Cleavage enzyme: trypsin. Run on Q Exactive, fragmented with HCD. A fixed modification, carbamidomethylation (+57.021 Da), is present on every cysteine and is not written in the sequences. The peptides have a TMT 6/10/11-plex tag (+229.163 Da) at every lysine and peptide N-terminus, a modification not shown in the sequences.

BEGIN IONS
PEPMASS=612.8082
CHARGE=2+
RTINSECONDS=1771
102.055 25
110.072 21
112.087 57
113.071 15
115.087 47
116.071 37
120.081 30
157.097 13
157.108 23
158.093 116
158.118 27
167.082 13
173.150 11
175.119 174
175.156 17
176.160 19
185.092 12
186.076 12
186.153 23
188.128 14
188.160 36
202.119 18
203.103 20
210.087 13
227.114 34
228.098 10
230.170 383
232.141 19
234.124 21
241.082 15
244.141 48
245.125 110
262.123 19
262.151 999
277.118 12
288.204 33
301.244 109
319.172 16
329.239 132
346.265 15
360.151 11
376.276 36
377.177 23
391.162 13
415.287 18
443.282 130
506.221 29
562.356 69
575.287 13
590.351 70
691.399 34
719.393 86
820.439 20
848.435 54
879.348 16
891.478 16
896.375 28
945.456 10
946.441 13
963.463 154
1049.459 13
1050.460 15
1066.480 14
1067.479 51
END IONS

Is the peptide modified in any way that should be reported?
The answer is no.

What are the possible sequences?
VNFEEDSR - very high

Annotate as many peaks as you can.
175.119,y(1)
262.151,y(2)
377.177,y(3)
506.221,y(4)
896.375,y(7)
329.239,b(1)
443.282,b(2)
590.351,b(3)
719.393,b(4)
848.435,b(5)
963.463,b(6)
157.108,y(1)-H2O
158.093,y(1)-NH3
244.141,y(2)-H2O
245.125,y(2)-NH3
360.151,y(3)-NH3
879.348,y(7)-NH3
945.456,b(6)-H2O
946.441,b(6)-NH3
301.244,a(1)
415.287,a(2)
562.356,a(3)
691.399,a(4)
820.439,a(5)
277.118,int(FE)
391.162,int(NFE)
102.055,imm E
112.087,imm R-NH3
120.081,imm F
230.170,whole tag

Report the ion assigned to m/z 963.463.
The peak at m/z 963.463 comes from b(6), that is, the first 6 residues (VNFEED), charge 1+.

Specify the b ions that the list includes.
b1, b2, b3, b4, b5 and b6.